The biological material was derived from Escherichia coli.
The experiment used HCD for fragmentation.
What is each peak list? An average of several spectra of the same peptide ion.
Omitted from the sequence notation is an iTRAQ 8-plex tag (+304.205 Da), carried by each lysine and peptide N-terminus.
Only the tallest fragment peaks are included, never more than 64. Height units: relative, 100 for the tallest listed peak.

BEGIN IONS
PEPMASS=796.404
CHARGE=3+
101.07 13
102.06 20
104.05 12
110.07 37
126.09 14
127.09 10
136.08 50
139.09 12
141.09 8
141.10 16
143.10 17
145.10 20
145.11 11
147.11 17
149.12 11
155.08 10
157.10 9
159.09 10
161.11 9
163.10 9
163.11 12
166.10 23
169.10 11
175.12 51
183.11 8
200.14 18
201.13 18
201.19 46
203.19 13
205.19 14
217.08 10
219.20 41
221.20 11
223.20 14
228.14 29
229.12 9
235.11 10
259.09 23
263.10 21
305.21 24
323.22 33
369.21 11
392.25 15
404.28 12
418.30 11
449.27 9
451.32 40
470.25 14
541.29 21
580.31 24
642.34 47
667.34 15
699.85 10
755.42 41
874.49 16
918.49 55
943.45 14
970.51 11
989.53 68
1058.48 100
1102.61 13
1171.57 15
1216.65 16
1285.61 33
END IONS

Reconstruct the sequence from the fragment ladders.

The 3+ precursor at m/z 796.404 corresponds to a neutral mass of 2386.190 Da.

y series, C-terminal end first, starting from the mass of water plus a proton (19.018):
y1 175.12: +156.10 = R
y3 369.21: +194.09 = possibly G + H, or P + P (order not shown)
y4 470.25: +101.04 = T
y5 541.29: +71.04 = A
y6 642.34: +101.05 = T
y7 755.42: +113.08 = L/I
y8 918.49: +163.07 = Y
y9 989.53: +71.04 = A
y10 1102.61: +113.08 = L/I
y11 1216.65: +114.04 = N
Mass difference, last y ion to MH+: 1170.55 = an unassigned stretch

b ladder from the N-terminus, baseline proton = 1.007:
b1 392.25: +391.24 = S with the terminal +304.21
b2 449.27: +57.02 = G
b3 580.31: +131.04 = M
b4 667.34: +87.03 = S
b6 943.45: +276.11 = possibly E + F (order not shown)
b7 1058.48: +115.03 = D
b8 1171.57: +113.09 = L/I
b9 1285.61: +114.04 = N

Combined: SGMS(276.11 Da)DLNLAYLTAT(194.09 Da)R. These steps give only the mass of each gap. I and L are not distinguished.

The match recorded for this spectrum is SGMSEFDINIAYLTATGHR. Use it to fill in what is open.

276.11 Da is EF, whose residues add up to 276.111.
194.09 Da is GH, whose residues add up to 194.080.
Total: 2386.189 Da calculated, 2386.190 Da from the precursor.

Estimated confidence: almost certain, 99%
Peak annotations:
b7+ 1058.48
y9+ 989.53
y8+ 918.49
y1+ 175.12
imm(Y) 136.08
y6+ 642.34
y7+ 755.42
imm(H) 110.07
b9+ 1285.61
internal IN 228.14
b3+ 580.31
tag ion 305.21
internal FD 263.10
y5+ 541.29
imm(E) 102.06
internal IN-CO 200.14
internal DI-CO 201.13
y11+ 1216.65
b8+ 1171.57
b1+ 392.25
b4+ 667.34
b6+ 943.45
y4+ 470.25
y10+ 1102.61
imm(M) 104.05
y3+ 369.21
internal SE 217.08
internal AY 235.11
b2+ 449.27
internal DI 229.12